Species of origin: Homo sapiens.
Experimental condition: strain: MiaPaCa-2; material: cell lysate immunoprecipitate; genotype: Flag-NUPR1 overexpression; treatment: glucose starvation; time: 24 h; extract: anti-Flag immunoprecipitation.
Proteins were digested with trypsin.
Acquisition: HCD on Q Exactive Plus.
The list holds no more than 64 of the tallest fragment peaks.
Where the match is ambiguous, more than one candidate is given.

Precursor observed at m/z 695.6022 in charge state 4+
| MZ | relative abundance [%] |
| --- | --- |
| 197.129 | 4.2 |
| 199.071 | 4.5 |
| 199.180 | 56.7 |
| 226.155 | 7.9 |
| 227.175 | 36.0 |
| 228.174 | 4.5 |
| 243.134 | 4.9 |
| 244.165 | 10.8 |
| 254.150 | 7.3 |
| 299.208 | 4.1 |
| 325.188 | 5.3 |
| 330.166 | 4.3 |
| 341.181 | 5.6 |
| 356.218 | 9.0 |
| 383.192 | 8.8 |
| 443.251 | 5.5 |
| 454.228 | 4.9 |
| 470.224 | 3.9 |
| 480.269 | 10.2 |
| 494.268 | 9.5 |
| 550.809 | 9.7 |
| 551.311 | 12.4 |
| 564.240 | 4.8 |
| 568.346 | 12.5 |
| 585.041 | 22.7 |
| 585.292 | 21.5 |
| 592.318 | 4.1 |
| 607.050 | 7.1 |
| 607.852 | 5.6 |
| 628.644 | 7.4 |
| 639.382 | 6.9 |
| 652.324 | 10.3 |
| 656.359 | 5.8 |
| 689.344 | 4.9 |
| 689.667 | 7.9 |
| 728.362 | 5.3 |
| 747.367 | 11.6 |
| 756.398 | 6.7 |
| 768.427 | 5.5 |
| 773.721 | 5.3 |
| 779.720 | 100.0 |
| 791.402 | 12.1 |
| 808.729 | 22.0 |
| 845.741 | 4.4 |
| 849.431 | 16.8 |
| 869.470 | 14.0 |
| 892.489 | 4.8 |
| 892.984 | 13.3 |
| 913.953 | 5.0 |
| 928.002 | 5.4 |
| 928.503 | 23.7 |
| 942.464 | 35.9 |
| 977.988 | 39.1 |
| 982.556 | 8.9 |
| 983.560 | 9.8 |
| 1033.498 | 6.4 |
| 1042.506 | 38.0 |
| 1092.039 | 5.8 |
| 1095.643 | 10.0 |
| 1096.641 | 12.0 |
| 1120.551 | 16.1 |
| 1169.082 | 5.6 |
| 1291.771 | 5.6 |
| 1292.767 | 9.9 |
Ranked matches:
1. LLESPGVEAGEGEAEKEEAGAQGRPLR | 0.99
Modified residues: none; Formula: C116H191N35O44; Calculated mass: 2778.3784 Da; Cleavages seen: 13 of 26; Protein match: Phostensin (PPP1R18, Q6NYC8); Protein positions: 365-391; Observed mass: 2778.380 Da; Stretches of unproven order: G12-E13, A14-E15, E17-R27
Labelled peaks:
| m/z | ion |
|---|---|
| 779.720 | y23^3 |
| 199.180 | a2 |
| 977.988 | y19^2 |
| 1042.506 | y20^2 |
| 227.175 | b2 |
| 942.464 | y18^2 |
| 808.729 | y24^3 |
| 849.431 | y16^2 |
| 1120.551 | y22^2 |
| 747.367 | y22^3 |
| 652.324 | y19^3 |
| 356.218 | b3 |
| 383.192 | internal-PGVE |
| 628.644 | y18^3 |
| 254.150 | internal-PGV |
| 756.398 | y14^2 |
| 1033.498 | y20-18^2 |
| 1092.039 | y21^2 |
| 656.359 | y12^2 |
| 341.181 | internal-SPGV |
| 1169.082 | y23^2 |
| 443.251 | b4 |
| 728.362 | y21^3 |
| 913.953 | y17^2 |
| 243.134 | internal-LE |
| 454.228 | internal-PGVEA |
| 330.166 | internal-LES |
| 592.318 | y11^2 |